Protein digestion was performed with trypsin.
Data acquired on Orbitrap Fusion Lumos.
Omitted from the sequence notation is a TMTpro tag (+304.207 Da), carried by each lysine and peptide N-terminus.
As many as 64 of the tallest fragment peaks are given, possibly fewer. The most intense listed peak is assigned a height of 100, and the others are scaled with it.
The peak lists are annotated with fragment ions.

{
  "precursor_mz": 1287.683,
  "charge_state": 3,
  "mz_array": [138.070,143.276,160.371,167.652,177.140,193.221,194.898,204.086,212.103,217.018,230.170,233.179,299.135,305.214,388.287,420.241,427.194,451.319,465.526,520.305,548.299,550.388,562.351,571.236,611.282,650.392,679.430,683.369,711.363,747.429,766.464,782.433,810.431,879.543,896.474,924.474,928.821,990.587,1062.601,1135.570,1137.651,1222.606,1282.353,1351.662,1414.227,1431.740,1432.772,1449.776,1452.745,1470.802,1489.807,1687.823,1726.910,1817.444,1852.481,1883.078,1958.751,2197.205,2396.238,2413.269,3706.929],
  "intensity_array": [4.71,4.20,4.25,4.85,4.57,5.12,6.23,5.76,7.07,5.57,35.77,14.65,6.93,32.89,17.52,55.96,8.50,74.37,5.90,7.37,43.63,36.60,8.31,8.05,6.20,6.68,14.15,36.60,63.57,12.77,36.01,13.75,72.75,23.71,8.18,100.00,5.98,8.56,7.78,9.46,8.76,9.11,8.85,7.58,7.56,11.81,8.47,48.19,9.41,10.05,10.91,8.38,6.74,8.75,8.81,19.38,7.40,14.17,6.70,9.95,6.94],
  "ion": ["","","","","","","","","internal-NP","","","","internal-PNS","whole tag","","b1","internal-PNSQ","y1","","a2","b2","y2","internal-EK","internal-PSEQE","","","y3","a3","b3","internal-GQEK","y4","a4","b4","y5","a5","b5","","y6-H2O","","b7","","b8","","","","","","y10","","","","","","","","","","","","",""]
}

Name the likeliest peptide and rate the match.
DQYVNPNSQTTLGQEKPSEQEISEVK (99%)

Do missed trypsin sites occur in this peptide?
No.

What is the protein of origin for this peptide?
Brefeldin A-inhibited guanine nucleotide-exchange protein 1 (Arfgef1, G3X9K3), residues 626 to 651.